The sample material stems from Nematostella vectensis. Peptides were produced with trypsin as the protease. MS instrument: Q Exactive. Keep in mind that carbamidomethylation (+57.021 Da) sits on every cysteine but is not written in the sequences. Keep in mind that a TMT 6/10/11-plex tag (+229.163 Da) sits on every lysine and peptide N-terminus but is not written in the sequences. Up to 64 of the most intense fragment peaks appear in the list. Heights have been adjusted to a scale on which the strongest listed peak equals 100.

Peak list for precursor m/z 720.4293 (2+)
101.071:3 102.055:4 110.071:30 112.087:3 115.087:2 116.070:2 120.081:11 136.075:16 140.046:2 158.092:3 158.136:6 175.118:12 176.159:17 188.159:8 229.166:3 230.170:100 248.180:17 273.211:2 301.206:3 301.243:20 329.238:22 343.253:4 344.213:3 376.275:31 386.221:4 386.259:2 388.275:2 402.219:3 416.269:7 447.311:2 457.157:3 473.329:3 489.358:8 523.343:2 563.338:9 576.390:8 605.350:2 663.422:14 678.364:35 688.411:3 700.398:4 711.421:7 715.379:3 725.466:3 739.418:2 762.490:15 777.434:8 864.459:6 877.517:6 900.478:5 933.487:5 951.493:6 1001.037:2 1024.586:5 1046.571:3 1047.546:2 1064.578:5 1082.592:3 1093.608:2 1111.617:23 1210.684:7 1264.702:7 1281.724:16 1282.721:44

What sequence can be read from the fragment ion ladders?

The precursor, m/z 720.4293 with charge state 2+, has neutral mass 1438.844 Da.

y series from the C-terminal end, starting value H2O + H+ (19.018):
y1 376.275: +357.257 = K(+229.16)
y2 489.358: +113.083 = L/I
y3 576.390: +87.032 = S
y4 663.422: +87.032 = S
y5 762.490: +99.068 = V
y6 877.517: +115.027 = D
y7 1024.586: +147.069 = F
y8 1111.617: +87.031 = S
From the final y ion to the whole peptide (MH+): 328.23 = V with the terminal +229.16

The b series goes from the N-terminus, and its starting value is a proton (1.007):
b1 329.238: +328.231 = V with the terminal +229.16
b2 416.269: +87.031 = S
b3 563.338: +147.069 = F
b4 678.364: +115.026 = D
b5 777.434: +99.070 = V
b6 864.459: +87.025 = S
b7 951.493: +87.034 = S
b8 1064.578: +113.085 = L/I
MH+ minus water minus the last b ion: 357.26 = K(+229.16)

Peptide match VSFDVSSLK; calc. mass 1438.844 Da. Note that the steps do not separate L from I.

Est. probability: 99%
Fragment matches: {"immonium F": 120.081, "tag ion": 230.170, "a1": 301.243, "b1": 329.238, "y1": 376.275, "a2": 388.275, "b2": 416.269, "y2": 489.358, "b3": 563.338, "y3": 576.390, "y4": 663.422, "b4": 678.364, "p-H2O²⁺": 711.421, "y5": 762.490, "b5": 777.434, "b6": 864.459, "y6": 877.517, "b7-H2O": 933.487, "b7": 951.493, "y7": 1024.586, "b8-H2O": 1046.571, "b8": 1064.578, "y8-H2O": 1093.608, "y8": 1111.617}